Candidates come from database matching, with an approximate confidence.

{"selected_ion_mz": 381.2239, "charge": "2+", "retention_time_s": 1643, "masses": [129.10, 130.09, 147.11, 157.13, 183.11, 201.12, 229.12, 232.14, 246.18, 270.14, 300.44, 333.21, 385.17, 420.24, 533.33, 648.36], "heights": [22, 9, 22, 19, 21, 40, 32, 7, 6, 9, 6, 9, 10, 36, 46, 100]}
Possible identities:
* IDISSVK (prob. 0.98)
Elemental formula: C33H60N8O12
Precursor mass error: +0.2 ppm
Intensity explained: 82%
Cleavages seen: 6 of 6
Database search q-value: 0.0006
Observed mass: 760.433 Da
Peak assignments:
- y1, 147.11
- y2, 246.18
- y3, 333.21
- y4, 420.24
- y5, 533.33
- y6, 648.36
- b2, 229.12
- y1-18, 129.10
- y1-17, 130.09
- a2, 201.12

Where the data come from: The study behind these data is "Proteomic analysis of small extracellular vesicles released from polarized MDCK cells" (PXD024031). Derived from Canis lupus familiaris. Sample details: strain: MDCK; material: small extracellular vesicles (100,000 g pellet) from conditioned medium; medium: culture medium without fetal bovine serum. The peptides result from digestion with trypsin. The data come from Q Exactive.